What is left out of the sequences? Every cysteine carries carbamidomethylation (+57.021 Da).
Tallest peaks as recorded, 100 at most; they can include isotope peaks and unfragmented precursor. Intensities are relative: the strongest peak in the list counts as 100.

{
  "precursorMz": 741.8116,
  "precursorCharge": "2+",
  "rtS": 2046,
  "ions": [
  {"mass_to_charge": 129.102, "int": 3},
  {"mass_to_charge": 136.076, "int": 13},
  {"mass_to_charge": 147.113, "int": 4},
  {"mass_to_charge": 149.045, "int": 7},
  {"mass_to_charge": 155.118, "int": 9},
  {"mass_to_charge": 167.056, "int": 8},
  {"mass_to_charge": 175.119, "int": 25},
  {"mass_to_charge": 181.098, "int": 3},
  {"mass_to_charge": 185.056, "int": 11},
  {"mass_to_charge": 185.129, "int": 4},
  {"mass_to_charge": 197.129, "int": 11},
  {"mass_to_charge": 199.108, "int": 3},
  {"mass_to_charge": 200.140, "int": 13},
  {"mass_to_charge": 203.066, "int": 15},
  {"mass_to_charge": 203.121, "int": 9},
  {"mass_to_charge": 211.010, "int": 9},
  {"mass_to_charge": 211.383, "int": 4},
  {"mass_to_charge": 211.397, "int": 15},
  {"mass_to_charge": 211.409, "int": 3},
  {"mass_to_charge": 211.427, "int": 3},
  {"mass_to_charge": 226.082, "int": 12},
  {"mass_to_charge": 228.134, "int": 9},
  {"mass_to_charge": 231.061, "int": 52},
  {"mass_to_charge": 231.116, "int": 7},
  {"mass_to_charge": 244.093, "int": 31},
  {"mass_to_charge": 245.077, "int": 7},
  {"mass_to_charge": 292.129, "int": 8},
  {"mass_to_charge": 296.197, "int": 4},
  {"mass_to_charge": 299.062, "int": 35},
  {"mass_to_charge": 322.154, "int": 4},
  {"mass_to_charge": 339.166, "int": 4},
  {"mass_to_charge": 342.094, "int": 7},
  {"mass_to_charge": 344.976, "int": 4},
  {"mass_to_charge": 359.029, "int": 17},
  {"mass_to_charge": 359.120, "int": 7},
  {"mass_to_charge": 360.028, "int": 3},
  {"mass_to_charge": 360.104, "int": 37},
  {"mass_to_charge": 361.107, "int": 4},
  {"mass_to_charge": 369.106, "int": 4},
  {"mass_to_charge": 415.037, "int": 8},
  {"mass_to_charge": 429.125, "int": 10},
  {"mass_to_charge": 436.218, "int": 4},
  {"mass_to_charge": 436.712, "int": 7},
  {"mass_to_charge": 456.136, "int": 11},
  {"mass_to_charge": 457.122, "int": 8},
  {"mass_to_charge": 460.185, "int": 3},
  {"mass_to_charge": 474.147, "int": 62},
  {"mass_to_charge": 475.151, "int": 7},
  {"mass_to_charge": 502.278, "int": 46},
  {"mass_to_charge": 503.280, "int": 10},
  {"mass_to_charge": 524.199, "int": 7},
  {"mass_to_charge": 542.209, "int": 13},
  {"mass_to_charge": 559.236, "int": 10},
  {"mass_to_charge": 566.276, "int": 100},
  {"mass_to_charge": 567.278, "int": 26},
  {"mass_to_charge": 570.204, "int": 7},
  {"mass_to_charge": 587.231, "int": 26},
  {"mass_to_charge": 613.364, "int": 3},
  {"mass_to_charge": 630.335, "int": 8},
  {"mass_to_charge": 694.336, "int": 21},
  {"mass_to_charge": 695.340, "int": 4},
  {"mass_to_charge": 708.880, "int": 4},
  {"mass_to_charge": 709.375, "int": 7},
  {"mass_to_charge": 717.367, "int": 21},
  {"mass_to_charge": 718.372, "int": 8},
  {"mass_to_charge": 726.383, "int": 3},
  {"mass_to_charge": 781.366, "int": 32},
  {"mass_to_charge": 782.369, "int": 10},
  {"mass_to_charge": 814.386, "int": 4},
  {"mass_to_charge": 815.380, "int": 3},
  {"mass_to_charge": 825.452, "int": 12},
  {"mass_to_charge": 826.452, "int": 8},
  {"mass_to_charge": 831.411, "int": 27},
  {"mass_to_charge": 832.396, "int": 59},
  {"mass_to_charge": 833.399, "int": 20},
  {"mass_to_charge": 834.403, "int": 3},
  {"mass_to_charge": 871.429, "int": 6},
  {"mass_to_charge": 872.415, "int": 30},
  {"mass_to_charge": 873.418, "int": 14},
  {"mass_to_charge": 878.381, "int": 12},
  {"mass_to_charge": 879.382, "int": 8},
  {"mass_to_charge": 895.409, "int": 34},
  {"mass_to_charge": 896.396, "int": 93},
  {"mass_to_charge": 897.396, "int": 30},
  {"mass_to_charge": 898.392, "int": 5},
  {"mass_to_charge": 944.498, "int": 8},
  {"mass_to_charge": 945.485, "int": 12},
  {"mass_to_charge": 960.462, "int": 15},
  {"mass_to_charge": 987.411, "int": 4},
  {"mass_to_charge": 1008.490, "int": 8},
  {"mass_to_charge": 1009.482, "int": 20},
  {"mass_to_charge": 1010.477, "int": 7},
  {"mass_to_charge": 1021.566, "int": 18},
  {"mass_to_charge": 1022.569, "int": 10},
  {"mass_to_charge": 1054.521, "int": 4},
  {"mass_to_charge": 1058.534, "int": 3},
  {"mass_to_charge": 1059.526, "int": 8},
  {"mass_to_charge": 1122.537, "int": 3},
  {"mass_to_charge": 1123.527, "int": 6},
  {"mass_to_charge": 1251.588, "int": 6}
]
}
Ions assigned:
y1: 175.119
internal NI-CO: 200.140
a2: 203.066
internal EN-H2O: 226.082
internal NI: 228.134
b2: 231.061
internal EN: 244.093
internal DE: 245.077
y2: 322.154
b3-H2O: 342.094
internal DEN: 359.120
b3: 360.104
b3 M+1: 361.107
b4-H2O: 456.136
b4-NH3: 457.122
b4: 474.147
b4 M+1: 475.151
y4-CH4SO: 502.278
y4-CH4SO M+1: 503.280
a5: 559.236
y4: 566.276
y4 M+1: 567.278
b5-NH3: 570.204
b5: 587.231
y5-CH4SO: 630.335
y5: 694.336
y5 M+1: 695.340
y6-CH4SO: 717.367
y6-CH4SO M+1: 718.372
y6: 781.366
y6 M+1: 782.369
y7-CH4SO: 832.396
y7-CH4SO M+1: 833.399
y7-CH4SO M+2: 834.403
y7-H2O: 878.381
y7-H2O M+1: 879.382
y7: 896.396
y7 M+1: 897.396
y7 M+2: 898.392
y8-CH4SO: 945.485
y8: 1009.482
y8 M+1: 1010.477
y9-CH4SO: 1059.526
y9: 1123.527
Proposed sequence: DDENIN(deam)SQPFM(ox)R
Match confidence: firm
PTMs: deamidation on N6 and oxidation on M11 | Mass error: -0.4 ppm | Backbone bonds with an ion: 9 of 11 | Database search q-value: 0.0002 | From protein: Ribulose bisphosphate carboxylase large chain (cbbL, P54205) | Position in protein: 197-208 | Neutral mass: 1481.609 Da

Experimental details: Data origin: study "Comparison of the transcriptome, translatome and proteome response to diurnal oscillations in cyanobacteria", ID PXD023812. Species of origin: Synechocystis sp. PCC 6803 substr. GT-I. Recorded for this sample: strain: PCC 6803 substrain GT-I; material: cells; medium: BG-11; setting: turbidostat photobioreactor, artificial day-night light regime, 7% CO2. The sample was digested using trypsin. Instrument: Q Exactive HF, HCD.